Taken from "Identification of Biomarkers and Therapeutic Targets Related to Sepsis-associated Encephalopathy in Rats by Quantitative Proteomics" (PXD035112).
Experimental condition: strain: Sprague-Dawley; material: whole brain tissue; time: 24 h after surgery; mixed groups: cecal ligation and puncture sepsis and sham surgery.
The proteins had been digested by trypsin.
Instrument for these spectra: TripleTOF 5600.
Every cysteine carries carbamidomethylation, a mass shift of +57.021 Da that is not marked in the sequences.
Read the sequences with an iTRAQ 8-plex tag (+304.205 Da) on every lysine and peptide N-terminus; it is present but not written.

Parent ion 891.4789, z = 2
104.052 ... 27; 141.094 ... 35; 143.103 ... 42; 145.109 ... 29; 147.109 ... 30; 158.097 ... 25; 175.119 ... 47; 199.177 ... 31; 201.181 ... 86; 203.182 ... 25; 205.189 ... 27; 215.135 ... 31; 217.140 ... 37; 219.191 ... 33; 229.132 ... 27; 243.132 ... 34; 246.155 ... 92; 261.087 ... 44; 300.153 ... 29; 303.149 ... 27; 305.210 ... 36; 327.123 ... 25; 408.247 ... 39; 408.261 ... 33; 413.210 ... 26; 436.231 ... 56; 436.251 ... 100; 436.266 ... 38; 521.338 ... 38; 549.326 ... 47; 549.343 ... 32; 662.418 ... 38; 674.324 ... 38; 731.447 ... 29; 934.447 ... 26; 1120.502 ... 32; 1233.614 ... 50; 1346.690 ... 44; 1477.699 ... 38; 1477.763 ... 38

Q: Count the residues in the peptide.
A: It contains 13 residues.

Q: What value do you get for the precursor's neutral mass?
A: 1780.943 Da, where the mass equals 2 times (m/z − 1.00728).

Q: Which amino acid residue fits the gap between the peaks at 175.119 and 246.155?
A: Delta = 71.036; match: alanine (A) (residue mass 71.037).

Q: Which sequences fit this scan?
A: MLLSVMEGELEAR, probability 99%

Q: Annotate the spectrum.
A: {"y(1) +R": 175.119, "y(2) +A": 246.155, "y(11)": 1233.614, "y(12) +L": 1346.690, "b(1) +M": 436.251, "b(2) +L": 549.343, "b(3) +L": 662.418, "y(2)-NH3": 229.132, "b(4)-H2O": 731.447, "a(1)": 408.261, "a(2)": 521.338, "internal GEL": 300.153, "M immonium": 104.052, "whole tag": 305.210}

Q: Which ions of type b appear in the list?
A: b1, b2 and b3.

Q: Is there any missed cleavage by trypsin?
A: No site was missed.

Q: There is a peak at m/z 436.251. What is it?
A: That's b(1) at m/z 436.251, in other words the first residue (M), charge 1+.